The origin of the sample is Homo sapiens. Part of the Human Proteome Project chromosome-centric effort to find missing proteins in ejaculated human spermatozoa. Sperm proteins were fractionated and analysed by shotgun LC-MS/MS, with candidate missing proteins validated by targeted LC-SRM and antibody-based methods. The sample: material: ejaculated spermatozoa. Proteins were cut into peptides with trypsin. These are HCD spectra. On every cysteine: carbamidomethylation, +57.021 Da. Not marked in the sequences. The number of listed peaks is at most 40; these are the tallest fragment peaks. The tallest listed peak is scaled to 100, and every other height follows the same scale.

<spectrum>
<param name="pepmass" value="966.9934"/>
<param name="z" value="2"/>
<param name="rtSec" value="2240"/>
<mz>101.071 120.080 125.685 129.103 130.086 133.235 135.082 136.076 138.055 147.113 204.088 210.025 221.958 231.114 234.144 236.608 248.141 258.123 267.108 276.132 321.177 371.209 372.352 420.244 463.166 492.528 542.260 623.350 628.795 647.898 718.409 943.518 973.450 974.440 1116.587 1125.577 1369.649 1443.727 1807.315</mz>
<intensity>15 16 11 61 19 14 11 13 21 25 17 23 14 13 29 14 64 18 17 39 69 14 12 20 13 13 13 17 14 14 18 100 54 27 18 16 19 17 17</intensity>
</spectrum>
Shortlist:
* QFLTSFHEPQGLQVSSK | 0.99
Chemical formula: C87H133N23O27
Calculated monoisotopic mass: 1931.9741 Da
Bond coverage: 8 of 16
From protein: EF-hand calcium-binding domain-containing protein 6 (EFCAB6, Q5THR3)
Ion assignments: y1 (147.113) | y2 (234.144) | y3 (321.177) | y4 (420.244) | y7 (718.409) | y9 (943.518) | y13 (1443.727) | b2 (276.132) | y1-H2O (129.103) | y1-NH3 (130.086) | b2-H2O (258.123) | b3-H2O (371.209) | b8-NH3 (973.450) | a1 (101.071) | a2 (248.141) | int HE (267.108) | int PQGLQV (623.350) | imm. F (120.080)